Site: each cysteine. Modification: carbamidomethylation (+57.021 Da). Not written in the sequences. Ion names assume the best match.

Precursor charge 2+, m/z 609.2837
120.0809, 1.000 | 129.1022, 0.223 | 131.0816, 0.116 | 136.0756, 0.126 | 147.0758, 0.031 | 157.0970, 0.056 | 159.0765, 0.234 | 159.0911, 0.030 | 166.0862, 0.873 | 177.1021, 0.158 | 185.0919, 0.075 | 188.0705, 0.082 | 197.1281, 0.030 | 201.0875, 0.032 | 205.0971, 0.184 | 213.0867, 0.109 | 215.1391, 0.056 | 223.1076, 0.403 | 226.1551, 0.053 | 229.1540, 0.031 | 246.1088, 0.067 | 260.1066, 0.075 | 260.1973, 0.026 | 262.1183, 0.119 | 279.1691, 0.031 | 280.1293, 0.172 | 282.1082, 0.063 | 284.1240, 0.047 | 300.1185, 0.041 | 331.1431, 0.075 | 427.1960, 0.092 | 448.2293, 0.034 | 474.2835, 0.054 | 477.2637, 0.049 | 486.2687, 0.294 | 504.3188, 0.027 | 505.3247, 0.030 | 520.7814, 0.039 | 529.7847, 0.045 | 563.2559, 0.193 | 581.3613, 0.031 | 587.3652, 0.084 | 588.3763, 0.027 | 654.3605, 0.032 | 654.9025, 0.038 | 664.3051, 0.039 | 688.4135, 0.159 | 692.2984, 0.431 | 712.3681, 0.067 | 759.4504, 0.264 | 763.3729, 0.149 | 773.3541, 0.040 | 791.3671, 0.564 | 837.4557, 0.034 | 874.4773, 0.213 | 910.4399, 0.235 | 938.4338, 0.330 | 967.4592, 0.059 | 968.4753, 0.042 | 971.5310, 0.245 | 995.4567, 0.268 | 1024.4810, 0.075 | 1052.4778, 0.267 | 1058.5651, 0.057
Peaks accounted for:
120.08 → immonium F
136.08 → immonium Y
166.09 → y1
223.11 → y2
262.12 → y3-H2O
280.13 → y3
427.20 → y4
448.23 → b3
563.26 → b4
664.31 → a5
692.30 → b5
763.37 → a6
773.35 → b6-H2O
791.37 → b6
910.44 → a7
938.43 → b7
967.46 → a8
995.46 → b8
1024.48 → a9
1052.48 → b9
Candidate peptides:
- RYQDEVFGGF: firm, 99%
Modifications: none
Calculated mass: 1216.5513 Da
Intensity explained: 59%
Bond coverage: 7 of 9
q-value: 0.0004
Protein: Ras GTPase-activating protein-binding protein 1 (G3BP1, Q13283)
Residues: 132-141
Organism: Homo sapiens
Observed mass: 1216.553 Da
Likely interfering peptide: SASPDATIRIW/2 at m/z 608.82, with b2 159.08, y1 205.10, b3 246.11, y3 474.28, y4 587.37, y5 688.41, y6 759.45, y7 874.48, y8 971.53, y9 1058.57

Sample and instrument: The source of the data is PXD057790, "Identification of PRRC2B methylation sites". Species of origin: Homo sapiens. Recorded for this sample: strain: HEK 293T; extract: chymotrypsin digest. Peptides were generated by digestion with chymotrypsin. Run on Q Exactive, fragmented with HCD.